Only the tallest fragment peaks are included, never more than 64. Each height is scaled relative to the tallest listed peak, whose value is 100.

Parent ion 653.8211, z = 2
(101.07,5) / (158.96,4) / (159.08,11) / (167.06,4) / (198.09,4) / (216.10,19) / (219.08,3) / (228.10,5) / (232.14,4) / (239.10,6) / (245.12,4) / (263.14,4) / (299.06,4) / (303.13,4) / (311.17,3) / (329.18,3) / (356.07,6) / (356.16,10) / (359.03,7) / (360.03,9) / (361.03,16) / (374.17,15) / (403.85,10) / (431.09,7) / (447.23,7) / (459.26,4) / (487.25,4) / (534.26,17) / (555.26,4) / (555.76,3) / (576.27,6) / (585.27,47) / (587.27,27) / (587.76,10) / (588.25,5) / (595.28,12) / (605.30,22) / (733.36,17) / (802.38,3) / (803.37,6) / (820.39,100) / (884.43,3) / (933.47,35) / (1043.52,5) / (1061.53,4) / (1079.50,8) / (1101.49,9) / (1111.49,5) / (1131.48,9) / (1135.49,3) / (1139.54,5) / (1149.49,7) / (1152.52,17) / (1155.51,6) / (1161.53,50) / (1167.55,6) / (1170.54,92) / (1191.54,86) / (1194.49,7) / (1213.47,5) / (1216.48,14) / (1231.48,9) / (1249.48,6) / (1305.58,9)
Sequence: ASSQISQASSQGR - secure
Chemical formula: C50H87N19O22
Calculated monoisotopic mass: 1305.6273 Da
Mass error: +0.3 ppm
Intensity explained: 33%
Taxon: Nitrososphaera viennensis
Neutral mass: 1305.628 Da
Order not shown by the fragments: A1-S2, S10-Q11, G12-R13
Assignments: 101.07 immonium Q; 159.08 b2; 228.10 b3-H2O; 232.14 y2; 303.13 int. SSQ; 311.17 int. SQI-H2O; 329.18 int. SQI; 356.16 b4-H2O; 374.17 b4; 447.23 y4; 459.26 a5; 487.25 b5; 534.26 y5; 605.30 y6; 733.36 y7; 802.38 y8-H2O; 803.37 y8-NH3; 820.39 y8; 933.47 y9; 1043.52 y10-H2O; 1061.53 y10

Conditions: The sample comes from Nitrososphaera viennensis EN76. Experimental condition: strain: EN76; material: membrane fraction; medium: freshwater medium with ammonium chloride and pyruvate; setting: continuous bioreactor culture; extract: n-dodecyl-beta-D-maltoside solubilised membrane proteins, gel bands. The proteins had been digested by trypsin. MS/MS acquired on Q Exactive HF. Fragment peaks have been charge-reduced to 1+ wherever their charge could be determined.